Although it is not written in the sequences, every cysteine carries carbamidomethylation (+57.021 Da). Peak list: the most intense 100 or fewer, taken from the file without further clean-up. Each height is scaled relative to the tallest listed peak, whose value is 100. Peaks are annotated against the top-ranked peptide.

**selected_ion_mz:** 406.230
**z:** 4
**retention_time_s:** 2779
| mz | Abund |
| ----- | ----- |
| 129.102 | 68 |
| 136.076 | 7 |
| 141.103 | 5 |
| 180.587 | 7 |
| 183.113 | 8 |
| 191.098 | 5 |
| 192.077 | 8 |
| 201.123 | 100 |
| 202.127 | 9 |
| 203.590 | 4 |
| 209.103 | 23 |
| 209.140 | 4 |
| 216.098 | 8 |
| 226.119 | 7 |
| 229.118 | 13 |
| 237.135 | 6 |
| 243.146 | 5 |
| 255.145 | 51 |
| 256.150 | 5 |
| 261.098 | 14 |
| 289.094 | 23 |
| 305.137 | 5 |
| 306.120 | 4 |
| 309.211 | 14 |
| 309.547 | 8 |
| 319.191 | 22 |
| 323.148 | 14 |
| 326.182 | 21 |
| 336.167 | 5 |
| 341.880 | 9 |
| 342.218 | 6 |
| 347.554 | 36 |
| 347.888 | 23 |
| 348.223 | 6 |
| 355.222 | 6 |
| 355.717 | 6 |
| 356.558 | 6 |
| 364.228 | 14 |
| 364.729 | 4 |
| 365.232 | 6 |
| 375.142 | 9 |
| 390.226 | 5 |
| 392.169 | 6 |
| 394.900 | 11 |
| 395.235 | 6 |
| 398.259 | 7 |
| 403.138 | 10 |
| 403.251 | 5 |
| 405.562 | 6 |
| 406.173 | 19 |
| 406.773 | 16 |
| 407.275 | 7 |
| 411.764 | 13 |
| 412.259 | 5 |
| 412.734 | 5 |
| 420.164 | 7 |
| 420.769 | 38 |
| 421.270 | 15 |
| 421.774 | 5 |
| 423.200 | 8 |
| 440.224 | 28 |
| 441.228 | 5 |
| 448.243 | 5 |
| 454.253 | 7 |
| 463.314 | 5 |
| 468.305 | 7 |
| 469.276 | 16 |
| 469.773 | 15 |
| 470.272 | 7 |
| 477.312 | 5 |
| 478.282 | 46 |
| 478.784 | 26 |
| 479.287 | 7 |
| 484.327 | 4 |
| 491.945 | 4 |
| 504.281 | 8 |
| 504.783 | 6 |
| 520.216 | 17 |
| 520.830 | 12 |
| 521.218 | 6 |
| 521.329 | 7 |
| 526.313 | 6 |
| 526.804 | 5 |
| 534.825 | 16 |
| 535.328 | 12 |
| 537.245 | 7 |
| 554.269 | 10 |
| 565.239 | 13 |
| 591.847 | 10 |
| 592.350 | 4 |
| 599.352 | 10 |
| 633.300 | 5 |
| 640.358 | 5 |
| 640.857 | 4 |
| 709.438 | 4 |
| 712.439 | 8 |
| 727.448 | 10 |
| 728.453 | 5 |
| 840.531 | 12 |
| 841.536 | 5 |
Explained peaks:
y2+: 255.145
y3+: 326.182
y4+: 440.224
y5+: 554.269
b2+: 229.118
b5+: 599.352
b6+: 727.448
b6++: 364.228
b7+: 840.531
b7++: 420.769
b8++: 478.282
b8+++: 319.191
b9++: 534.825
b10++: 591.847
b10+++: 394.900
y2-H2O+: 237.135
y4-NH3+: 423.200
y5-NH3+: 537.245
b6-H2O+: 709.438
b6-H2O++: 355.222
b6-NH3++: 355.717
b7-H2O++: 411.764
b7-NH3++: 412.259
b8-H2O++: 469.276
b9-NH3++: 526.313
b11-NH3++: 640.358
a2+: 201.123
AH internal: 209.103
KN internal: 243.146
NAH internal: 323.148
LKNK internal: 484.327
a2+ M+1: 202.127
y2+ M+1: 256.150
b6++ M+1: 364.729
b10+++ M+1: 395.235
b7++ M+1: 421.270
b7++ M+2: 421.774
y4+ M+1: 441.228
b8++ M+1: 478.784
b8++ M+2: 479.287
b9++ M+1: 535.328
b10++ M+1: 592.350
b11-NH3++ M+1: 640.857
b6+ M+1: 728.453
b7+ M+1: 841.536
Putative peptide: DLKNKKLDLNNAHV [confident]
PTMs: none; Theoretical neutral mass: 1620.8948 Da; Intensity explained: 55%; Cleavages seen: 9 of 13; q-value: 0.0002; Observed mass: 1620.891 Da; Order not fixed by the main ion series: D1-L2, K3-K5, H13-V14

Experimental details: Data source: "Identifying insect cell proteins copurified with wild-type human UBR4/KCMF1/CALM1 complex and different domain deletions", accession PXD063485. Organism: Trichoplusia ni. Experimental condition: strain: High Five cells; material: purified recombinant human UBR4/KCMF1/CALM1 complex with copurified insect proteins; extract: HisTrap affinity and size-exclusion purification. Peptides were generated by digestion with Asp-N. Tandem mass spectra were obtained on Orbitrap Exploris 480 by means of HCD fragmentation.